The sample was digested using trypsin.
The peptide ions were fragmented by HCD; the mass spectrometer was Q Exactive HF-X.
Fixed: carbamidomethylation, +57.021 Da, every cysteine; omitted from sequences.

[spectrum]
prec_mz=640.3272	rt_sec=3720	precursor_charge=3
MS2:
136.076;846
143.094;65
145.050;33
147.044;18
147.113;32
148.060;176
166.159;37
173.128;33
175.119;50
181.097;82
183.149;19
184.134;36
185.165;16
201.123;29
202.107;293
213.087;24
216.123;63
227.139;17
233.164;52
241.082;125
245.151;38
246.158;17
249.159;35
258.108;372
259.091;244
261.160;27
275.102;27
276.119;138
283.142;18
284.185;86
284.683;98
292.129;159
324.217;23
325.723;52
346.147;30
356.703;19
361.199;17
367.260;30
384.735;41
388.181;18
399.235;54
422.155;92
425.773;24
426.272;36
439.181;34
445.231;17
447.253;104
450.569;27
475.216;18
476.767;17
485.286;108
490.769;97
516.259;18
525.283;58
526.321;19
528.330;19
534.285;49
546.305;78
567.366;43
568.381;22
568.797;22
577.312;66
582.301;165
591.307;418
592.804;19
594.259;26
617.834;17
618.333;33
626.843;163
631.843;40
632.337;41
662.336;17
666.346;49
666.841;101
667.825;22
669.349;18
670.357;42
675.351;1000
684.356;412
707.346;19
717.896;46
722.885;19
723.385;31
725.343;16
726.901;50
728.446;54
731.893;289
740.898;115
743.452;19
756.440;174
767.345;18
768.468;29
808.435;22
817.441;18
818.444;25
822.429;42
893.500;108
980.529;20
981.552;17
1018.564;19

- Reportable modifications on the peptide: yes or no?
  No modification to report.

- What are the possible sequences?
  RIEFPIHSSNVSLYQE [0.99]

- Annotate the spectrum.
  y1	148.06
y2	276.12
y3	439.18
b3	399.24
b4	546.31
b6	756.44
b7	893.50
b7^2	447.25
b8	980.53
b8^2	490.77
b9^2	534.29
b10^2	591.31
b12^2	684.36
b13^2	740.90
b14^2	822.43
y2-H2O	258.11
y2-NH3	259.09
y3-NH3	422.16
b9-H2O^2	525.28
b10-H2O^2	582.30
b12-H2O^2	675.35
b13-H2O^2	731.89
a6	728.45
int. SL-CO	173.13
int. SL	201.12
int. YQ	292.13
int. SSNV	388.18
Y immonium	136.08

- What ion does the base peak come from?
  Ion: b12-H2O^2. m/z: 675.351. Corresponds to the first 12 residues (RIEFPIHSSNVS), charge 2+ after loss of water.

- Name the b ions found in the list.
  b3, b4, b6, b7, b8, b9, b10, b12, b13 and b14.

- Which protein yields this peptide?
  Large ribosomal subunit protein uL24c (rpl24, D1J741), residues 68 to 83.